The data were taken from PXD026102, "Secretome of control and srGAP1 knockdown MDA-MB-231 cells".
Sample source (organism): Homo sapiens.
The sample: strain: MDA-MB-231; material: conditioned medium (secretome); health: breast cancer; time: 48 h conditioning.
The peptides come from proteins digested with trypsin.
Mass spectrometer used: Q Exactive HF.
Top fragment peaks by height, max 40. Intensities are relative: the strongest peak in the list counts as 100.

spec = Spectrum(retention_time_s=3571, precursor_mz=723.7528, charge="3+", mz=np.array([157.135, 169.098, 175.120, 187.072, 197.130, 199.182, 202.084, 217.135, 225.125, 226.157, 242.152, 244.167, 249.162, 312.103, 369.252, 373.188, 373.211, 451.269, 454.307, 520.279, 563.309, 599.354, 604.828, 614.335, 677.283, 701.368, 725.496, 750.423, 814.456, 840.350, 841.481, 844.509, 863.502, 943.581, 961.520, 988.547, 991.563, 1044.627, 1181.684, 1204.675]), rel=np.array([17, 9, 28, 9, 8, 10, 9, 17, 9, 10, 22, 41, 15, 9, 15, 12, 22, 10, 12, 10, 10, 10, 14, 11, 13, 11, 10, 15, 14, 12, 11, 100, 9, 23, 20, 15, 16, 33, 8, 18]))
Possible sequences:
* K(+57.02)TLQALEFHTVPFQLLAR	unlikely
* (+57.02)-KTLQALEFHTVPFQLLAR	unlikely
Fragment matches (top candidate): 175.12: y1 | 844.51: y7 | 943.58: y8 | 1044.63: y9 | 1181.68: y10 | 599.35: b5 | 841.48: b7 | 988.55: b8 | 563.31: b9++ | 604.83: b10-H2O++ | 373.19: int. PFQ